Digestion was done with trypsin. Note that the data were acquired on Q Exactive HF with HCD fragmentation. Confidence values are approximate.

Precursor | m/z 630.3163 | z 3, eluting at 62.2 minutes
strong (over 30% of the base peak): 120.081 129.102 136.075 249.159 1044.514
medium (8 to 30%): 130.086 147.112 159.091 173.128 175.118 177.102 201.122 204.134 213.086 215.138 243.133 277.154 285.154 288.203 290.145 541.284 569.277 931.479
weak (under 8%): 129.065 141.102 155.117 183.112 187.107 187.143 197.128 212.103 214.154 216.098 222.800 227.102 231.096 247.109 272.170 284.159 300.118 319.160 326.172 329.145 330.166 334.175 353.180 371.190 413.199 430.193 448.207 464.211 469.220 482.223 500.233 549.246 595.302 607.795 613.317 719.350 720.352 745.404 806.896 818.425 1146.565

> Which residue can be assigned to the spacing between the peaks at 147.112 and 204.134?
The two peaks differ by 57.022; this matches glycine (G), residue mass 57.021.

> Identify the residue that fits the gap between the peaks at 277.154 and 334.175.
The residue mass of glycine (G) is 57.021, which matches the gap of 57.021.

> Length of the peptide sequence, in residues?
The peptide has 17 residues.

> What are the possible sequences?
LYGVQFHPEVGLTEN[Deamidated]GK (0.99)

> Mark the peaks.
  147.11 y1
  204.13 y2
  319.16 y3
  448.21 y4
  549.25 y5
  719.35 y7
  818.43 y8
  1044.51 y10
  806.90 y15^2+
  277.15 b2
  334.18 b3
  129.10 y1-H2O
  130.09 y1-NH3
  187.11 y2-NH3
  430.19 y4-H2O
  720.35 y13-NH3^2+
  249.16 a2
  187.14 int(LT-CO)
  197.13 int(LT-H2O)
  213.09 int(TE-H2O)
  215.14 int(LT)
  227.10 int(PE)
  231.10 int(TE)
  285.15 int(GVQ)
  326.17 int(PEV)
  120.08 Imm-F
  136.08 Imm-Y

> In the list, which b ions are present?
b2 and b3.

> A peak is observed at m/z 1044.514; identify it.
The ion y10 gives the peak at m/z 1044.514; it corresponds to the last 10 residues (PEVGLTENGK), charge 1+.

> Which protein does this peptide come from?
GMP synthase [glutamine-hydrolyzing] (Gmps, Q3THK7), residues 184 to 200.